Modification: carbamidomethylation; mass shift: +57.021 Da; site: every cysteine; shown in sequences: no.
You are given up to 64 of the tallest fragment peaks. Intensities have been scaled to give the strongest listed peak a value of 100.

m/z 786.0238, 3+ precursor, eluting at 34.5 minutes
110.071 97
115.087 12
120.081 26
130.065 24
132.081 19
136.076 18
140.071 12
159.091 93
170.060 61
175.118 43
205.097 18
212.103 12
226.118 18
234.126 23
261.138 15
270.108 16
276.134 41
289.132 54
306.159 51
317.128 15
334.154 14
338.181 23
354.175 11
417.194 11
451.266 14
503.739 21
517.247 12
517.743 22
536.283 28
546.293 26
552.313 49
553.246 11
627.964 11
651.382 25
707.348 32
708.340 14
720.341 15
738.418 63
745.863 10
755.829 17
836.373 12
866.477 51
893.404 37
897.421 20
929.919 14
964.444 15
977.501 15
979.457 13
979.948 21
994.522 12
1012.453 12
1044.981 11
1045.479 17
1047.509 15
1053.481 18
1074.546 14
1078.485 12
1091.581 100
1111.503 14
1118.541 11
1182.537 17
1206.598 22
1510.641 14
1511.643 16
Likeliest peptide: WFM(+15.99)QEQHM(+15.99)DPQQSVTLYR [99%]
PTMs: oxidation on M3 and oxidation on M8
Elemental formula: C103H150N28O32S2
Calculated mass: 2355.0412 Da
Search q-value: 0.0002
Stretches of unproven order: W1-F2, M3-Q6, H7-M8
Peak assignments: imm. H (110.071), imm. F (120.081), imm. Y (136.076), imm. W (159.091), y1 (175.118), int. PQ (226.118), a2 (306.159), b2 (334.154), y2 (338.181), int. PQQ (354.175), b3-CH4SO (417.194), y3 (451.266), y9++ (546.293), y4 (552.313), y5 (651.382), y6 (738.418), y12++ (745.863), y7 (866.477), y15-NH3++ (929.919), y8-NH3 (977.501), y8 (994.522), y9-NH3 (1074.546), y9 (1091.581), y10 (1206.598)

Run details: Proteolytic enzyme: trypsin. Precursors were fragmented using HCD; instrument: Q Exactive.